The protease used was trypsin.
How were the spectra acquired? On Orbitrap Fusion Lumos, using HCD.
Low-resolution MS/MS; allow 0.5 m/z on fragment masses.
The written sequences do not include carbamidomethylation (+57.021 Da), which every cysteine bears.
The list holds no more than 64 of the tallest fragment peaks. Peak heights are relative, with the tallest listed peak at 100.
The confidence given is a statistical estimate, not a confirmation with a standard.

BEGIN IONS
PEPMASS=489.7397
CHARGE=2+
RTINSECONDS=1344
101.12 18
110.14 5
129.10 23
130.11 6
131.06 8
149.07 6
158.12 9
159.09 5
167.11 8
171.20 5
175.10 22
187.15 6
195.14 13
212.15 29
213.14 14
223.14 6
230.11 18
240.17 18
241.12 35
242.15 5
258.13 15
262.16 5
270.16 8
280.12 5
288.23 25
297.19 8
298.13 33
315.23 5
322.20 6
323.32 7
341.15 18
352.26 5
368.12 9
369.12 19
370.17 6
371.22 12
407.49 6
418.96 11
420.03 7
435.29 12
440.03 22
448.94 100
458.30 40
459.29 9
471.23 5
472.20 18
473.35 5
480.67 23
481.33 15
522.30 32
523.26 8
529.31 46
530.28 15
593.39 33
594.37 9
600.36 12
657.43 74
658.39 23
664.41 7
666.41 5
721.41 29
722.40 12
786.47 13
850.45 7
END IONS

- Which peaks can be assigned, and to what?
  - 175.10: y(1) +R
- 322.20: y(2) +M[Oxidation]
- 435.29: y(3) +L
- 522.30: y(4) +S
- 593.39: y(5) +A
- 664.41: y(6) +A
- 721.41: y(7) +G
- 850.45: y(8) +E
- 258.13: b(2) +QE
- 315.23: b(3) +G
- 657.43: b(7)
- 158.12: y(1)-NH3
- 352.26: y(7)-H2O²⁺
- 240.17: b(2)-H2O
- 241.12: b(2)-NH3
- 298.13: b(3)-NH3
- 368.12: b(4)-H2O
- 369.12: b(4)-NH3
- 786.47: b(8)-H2O
- 101.12: a(1)
- 230.11: a(2)
- 480.67: precursor-H2O²⁺
- 370.17: b(4)-NH3 iso1
- 523.26: y(4) iso1
- 594.37: y(5) iso1
- 658.39: b(7) iso1
- 722.40: y(7) iso1

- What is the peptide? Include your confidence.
  QEGAASLM[Oxidation]R 99%

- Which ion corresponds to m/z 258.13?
  For m/z 258.13, the assignment is b(2): the first 2 residues (QE), charge 1+.

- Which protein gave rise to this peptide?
  ADP/ATP translocase (Tb10.61.1810, Q388C4), residues 266 to 274.

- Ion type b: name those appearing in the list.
  b2, b3 and b7.